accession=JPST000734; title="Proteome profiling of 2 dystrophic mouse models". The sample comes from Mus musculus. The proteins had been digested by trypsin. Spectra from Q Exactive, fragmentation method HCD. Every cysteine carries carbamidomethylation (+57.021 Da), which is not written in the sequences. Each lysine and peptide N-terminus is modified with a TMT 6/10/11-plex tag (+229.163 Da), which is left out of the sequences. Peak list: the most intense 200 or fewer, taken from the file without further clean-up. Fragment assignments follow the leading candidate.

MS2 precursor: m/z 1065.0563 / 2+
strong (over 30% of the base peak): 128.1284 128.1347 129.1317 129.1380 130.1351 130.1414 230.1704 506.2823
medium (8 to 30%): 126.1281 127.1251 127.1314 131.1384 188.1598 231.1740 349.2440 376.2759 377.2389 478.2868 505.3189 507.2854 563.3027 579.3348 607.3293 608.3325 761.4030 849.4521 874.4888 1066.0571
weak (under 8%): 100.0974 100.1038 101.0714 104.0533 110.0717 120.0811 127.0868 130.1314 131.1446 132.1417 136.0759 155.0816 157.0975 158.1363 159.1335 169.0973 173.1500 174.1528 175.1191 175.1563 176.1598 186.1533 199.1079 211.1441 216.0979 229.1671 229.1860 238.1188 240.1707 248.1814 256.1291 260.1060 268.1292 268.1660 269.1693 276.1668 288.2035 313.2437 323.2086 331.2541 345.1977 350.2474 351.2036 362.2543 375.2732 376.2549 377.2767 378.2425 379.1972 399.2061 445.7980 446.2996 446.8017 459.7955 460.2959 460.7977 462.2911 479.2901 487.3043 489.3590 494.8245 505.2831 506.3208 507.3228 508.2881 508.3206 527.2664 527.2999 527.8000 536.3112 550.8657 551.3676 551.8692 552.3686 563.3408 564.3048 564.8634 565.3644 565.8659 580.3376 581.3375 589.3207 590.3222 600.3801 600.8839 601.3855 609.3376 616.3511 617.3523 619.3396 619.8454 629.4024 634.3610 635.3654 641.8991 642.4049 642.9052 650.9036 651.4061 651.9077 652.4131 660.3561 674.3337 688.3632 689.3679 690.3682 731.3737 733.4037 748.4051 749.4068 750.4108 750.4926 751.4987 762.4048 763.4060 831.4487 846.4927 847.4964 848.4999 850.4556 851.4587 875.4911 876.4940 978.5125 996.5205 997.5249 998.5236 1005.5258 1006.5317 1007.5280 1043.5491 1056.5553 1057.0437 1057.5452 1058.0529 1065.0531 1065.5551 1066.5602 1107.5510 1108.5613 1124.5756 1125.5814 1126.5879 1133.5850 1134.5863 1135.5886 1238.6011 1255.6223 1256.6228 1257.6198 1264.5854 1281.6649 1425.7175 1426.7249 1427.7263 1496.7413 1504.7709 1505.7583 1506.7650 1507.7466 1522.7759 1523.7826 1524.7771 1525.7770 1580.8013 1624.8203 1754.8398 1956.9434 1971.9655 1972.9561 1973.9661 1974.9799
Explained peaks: y1 376.2759; y2 505.3189; y3 634.3610; y4 748.4051; y5 849.4521; y6 996.5205; y7 1124.5756; y8 1255.6223; y10 1425.7175; y11 1522.7759; b1 377.2389; b2 506.2823; b3 607.3293; b5 761.4030; b6 874.4888; b7 1005.5258; b8 1133.5850; y2-H2O 487.3043; y3-H2O 616.3511; y4-NH3 731.3737; y5-H2O 831.4487; y6-H2O 978.5125; y7-NH3 1107.5510; y8-NH3 1238.6011; y11-H2O 1504.7709; y11-NH3 1505.7583; b3-H2O 589.3207; a1 349.2440; a2 478.2868; a3 579.3348; a5 733.4037; a6 846.4927; prec^2 1065.0531; PG-CO internal 127.0868; PG internal 155.0816; TP internal 199.1079; TN internal 216.0979; TPG-H2O internal 238.1188; TPG internal 256.1291; MQ internal 260.1060; PGI internal 268.1660; PGIM internal 399.2061; PGIMQ internal 527.2664; PGIMQF internal 674.3337; imm. Q 101.0714; imm. M 104.0533; imm. F 120.0811; whole tag 230.1704; reporter 126.1281; reporter 127.1251; reporter 127.1314; reporter 128.1284; reporter 128.1347; reporter 129.1317; reporter 129.1380; reporter 130.1314; reporter 130.1351; reporter 130.1414; reporter 131.1384; reporter 131.1446; reporter 13C 132.1417; whole tag 13C 231.1740; PGI internal 13C 269.1693; a1 13C 350.2474; y1 13C 377.2767; b1 13C 378.2425; a2 13C 479.2901; y2 13C 506.3208; b2 13C 507.2854; y2 13C2 507.3228; b2 13C2 508.2881; a3 13C 580.3376; a3 13C2 581.3375; b3-H2O 13C 590.3222; b3 13C 608.3325; b3 13C2 609.3376; y3-H2O 13C 617.3523; y3 13C 635.3654; y4 13C 749.4068; y4 13C2 750.4108; b5 13C 762.4048; b5 13C2 763.4060; a6 13C 847.4964; a6 13C2 848.4999; y5 13C 850.4556; y5 13C2 851.4587; b6 13C 875.4911; b6 13C2 876.4940; y6 13C 997.5249; y6 13C2 998.5236; b7 13C 1006.5317; b7 13C2 1007.5280; prec^2 13C 1065.5551; prec^2 13C2 1066.0571; prec^2 13C3 1066.5602; y7-NH3 13C 1108.5613; y7 13C 1125.5814; y7 13C2 1126.5879; b8 13C 1134.5863; b8 13C2 1135.5886; y8 13C 1256.6228; y8 13C2 1257.6198; y10 13C 1426.7249; y10 13C2 1427.7263; y11-NH3 13C 1506.7650; y11 13C 1523.7826; y11 13C2 1524.7771; y11 13C3 1525.7770
Suggested sequence: FETPGIMQFTNEEK
Confidence: 0.99
Mods: only the fixed ones
Calculated monoisotopic mass: 2128.0916 Da
Protein: 2-oxoglutarate dehydrogenase complex component E1 (Ogdh, Q60597)
Protein positions: 238-251
Protein's organism: Mus musculus
Stretches of unproven order: none